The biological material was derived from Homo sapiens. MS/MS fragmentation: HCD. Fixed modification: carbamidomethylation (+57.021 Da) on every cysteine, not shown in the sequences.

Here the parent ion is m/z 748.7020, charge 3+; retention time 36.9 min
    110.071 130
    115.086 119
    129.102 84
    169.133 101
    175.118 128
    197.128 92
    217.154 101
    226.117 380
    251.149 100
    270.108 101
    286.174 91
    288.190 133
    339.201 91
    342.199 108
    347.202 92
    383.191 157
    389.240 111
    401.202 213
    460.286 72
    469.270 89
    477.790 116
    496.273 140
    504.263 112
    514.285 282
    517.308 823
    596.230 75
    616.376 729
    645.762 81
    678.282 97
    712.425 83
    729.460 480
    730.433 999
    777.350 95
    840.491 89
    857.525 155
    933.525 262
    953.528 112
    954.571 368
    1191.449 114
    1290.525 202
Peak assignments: 175.118 -> y_1 +R | 347.202 -> y_3 +TA | 460.286 -> y_4 +I | 517.308 -> y_5 +G | 616.376 -> y_6 +V | 729.460 -> y_7 +L | 857.525 -> y_8 +Q | 954.571 -> y_9 +P | 477.790 -> y_9++ | 197.128 -> b_2 +VP | 777.350 -> b_7 | 1290.525 -> b_12 | 645.762 -> b_12++ | 840.491 -> y_8-NH3 | 469.270 -> y_9-NH3++ | 169.133 -> a_2 | 226.117 -> PQ internal | 270.108 -> DGP internal | 286.174 -> ITA internal | 339.201 -> PQL internal | 678.282 -> PAQHED internal | 110.071 -> imm H
First choice: VPAQHEDGPEDDPQLVGITAR, confident
Modifications: none; Precursor mass error: +1.0 ppm; Cleavages seen: 10 of 20; Protein: Porphobilinogen deaminase (HMBS, P08397); Order not fixed by the main ion series: V1-P2, A3-D7, G8-D12, T19-A20